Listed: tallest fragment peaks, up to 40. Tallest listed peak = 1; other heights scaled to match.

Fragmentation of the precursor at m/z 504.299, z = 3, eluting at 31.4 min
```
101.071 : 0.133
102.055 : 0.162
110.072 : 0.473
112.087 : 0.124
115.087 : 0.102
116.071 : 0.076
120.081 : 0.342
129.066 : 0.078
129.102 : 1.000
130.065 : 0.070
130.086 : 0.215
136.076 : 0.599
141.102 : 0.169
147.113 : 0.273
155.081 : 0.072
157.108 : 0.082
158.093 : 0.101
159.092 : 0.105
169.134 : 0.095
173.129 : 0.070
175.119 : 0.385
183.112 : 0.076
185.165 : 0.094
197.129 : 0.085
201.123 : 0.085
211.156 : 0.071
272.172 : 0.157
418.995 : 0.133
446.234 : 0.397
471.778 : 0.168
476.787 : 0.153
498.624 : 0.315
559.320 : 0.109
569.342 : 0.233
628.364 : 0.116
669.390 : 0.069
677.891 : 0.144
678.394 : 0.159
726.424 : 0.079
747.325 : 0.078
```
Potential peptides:
1) RVLAELNRIPSSR (confidence 99%)
Modified residues: none
Formula: C64H115N23O19
Calculated monoisotopic mass: 1509.8740 Da
Intensity explained: 41%
Protein's organism: Homo sapiens
Order not fixed by the main ion series: L3-E5, L6-R8, P10-S12
Fragment ions: imm. E = 102.055, imm. R-NH3 = 112.087, b2-NH3^2+ = 120.081, y1-H2O = 157.108, y1-NH3 = 158.093, y1 = 175.119, y4 = 446.234, y8^2+ = 471.778, b8^2+ = 476.787, prec-NH3^3+ = 498.624, y5 = 559.320, b5 = 569.342, y11^2+ = 628.364, y12-NH3^2+ = 669.390, y12^2+ = 677.891, y12^2+ isotope = 678.394

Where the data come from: The sample comes from Homo sapiens. Recorded for this sample: material: peripheral blood mononuclear cells; treatment: untreated control; extract: nuclear proteins; method: Q Exactive LC-MS/MS. The digest was prepared with trypsin. Peptides were fragmented with HCD.